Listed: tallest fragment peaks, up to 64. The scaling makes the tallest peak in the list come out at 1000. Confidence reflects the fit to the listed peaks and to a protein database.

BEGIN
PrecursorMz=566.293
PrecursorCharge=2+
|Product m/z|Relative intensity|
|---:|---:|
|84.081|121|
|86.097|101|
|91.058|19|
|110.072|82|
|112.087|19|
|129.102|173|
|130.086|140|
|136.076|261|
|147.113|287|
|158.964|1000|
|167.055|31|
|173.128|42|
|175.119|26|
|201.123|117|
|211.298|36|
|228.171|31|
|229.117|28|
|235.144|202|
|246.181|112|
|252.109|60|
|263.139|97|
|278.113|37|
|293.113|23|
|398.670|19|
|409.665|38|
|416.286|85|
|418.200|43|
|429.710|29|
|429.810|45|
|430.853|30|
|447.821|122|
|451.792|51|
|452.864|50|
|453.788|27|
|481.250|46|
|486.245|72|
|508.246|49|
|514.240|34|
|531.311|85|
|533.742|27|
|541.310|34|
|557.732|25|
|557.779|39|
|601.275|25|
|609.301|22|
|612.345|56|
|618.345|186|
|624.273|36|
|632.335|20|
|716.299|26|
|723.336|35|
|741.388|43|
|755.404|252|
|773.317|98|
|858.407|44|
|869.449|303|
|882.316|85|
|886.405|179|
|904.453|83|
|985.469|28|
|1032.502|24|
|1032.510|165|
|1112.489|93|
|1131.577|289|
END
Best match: VYNHSN(deam)GIVK
Confidence in the match: 99%
Not ruled out: none
Modifications: deamidation on N6 | Elemental formula: C50H78N14O16 | Monoisotopic mass: 1130.5720 Da | Intensity explained: 60% | Backbone bonds with an ion: 9 of 9 | Taxon: Candidatus Nitrosocaldus
Peak labels: 84.081 (imm(K-NH3)), 86.097 (imm(L/I)), 110.072 (imm(H)), 129.102 (y_1-H2O), 130.086 (y_1-NH3), 136.076 (imm(Y)), 147.113 (y_1), 228.171 (y_2-H2O), 235.144 (a_2), 246.181 (y_2), 252.109 (internal NH), 263.139 (b_2), 278.113 (internal YN), 416.286 (y_4), 486.245 (a_4), 508.246 (y_9-NH3^2+), 514.240 (b_4), 531.311 (y_5), 557.779 (precursor-NH3^2+), 601.275 (b_5), 618.345 (y_6), 716.299 (b_6), 755.404 (y_7), 773.317 (b_7), 858.407 (a_8), 869.449 (y_8), 886.405 (b_8), 985.469 (b_9), 1032.510 (y_9), 1131.577 (precursor)

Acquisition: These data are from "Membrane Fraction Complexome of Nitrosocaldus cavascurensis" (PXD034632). Material from Candidatus Nitrosocaldus cavascurensis was analysed. Sample conditions: material: cell membrane fraction; medium: freshwater medium with 1 mM ammonium chloride and 1 mM pyruvate; setting: bioreactor batch culture at 68 °C, pH 7.0; extract: n-dodecyl-beta-D-maltoside solubilized membrane proteins, blue-native PAGE gel bands. Proteins were digested with trypsin. The measurements were made on Q Exactive HF. The software merged each recognised isotope cluster into one peak at charge 1.